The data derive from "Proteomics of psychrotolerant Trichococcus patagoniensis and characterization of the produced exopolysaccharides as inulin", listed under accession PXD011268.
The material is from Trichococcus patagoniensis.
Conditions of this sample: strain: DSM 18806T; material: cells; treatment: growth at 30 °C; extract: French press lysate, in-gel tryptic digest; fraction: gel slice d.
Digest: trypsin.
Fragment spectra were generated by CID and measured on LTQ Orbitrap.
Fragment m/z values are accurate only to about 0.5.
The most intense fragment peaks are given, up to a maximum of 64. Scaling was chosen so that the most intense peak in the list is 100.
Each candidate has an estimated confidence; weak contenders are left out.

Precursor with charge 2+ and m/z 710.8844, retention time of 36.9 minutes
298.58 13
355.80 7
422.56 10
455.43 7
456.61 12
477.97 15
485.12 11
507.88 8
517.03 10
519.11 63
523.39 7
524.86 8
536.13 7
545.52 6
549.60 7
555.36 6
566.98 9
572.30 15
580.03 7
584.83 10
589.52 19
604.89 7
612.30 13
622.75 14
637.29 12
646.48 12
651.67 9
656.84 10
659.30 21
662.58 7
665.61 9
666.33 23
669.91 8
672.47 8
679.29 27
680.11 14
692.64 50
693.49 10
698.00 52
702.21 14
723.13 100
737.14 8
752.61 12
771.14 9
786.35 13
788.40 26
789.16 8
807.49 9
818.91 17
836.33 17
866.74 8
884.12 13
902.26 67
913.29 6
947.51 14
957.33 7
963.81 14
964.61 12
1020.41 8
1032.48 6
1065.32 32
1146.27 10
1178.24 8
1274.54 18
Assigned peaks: b3 at 355.80, y4 at 519.11, b5-H2O at 566.98, y11^2 at 646.48, y5 at 666.33, b6 at 698.00, y6 at 723.13, b7-H2O at 737.14, y7 at 836.33, b8 at 902.26, y9 at 1065.32, b10 at 1146.27, b11 at 1274.54
Candidates:
1) ELLTQLGM(ox)PFQK: 99%
Molecular formula: C64H105N15O19S
Calculated monoisotopic mass: 1419.7432 Da
Precursor mass error: +7.8 ppm
Intensity explained: 41%
Backbone bonds with an ion: 8 of 11
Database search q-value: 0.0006
Neutral mass: 1419.754 Da
Order not shown by the fragments: T4-Q5, P9-F10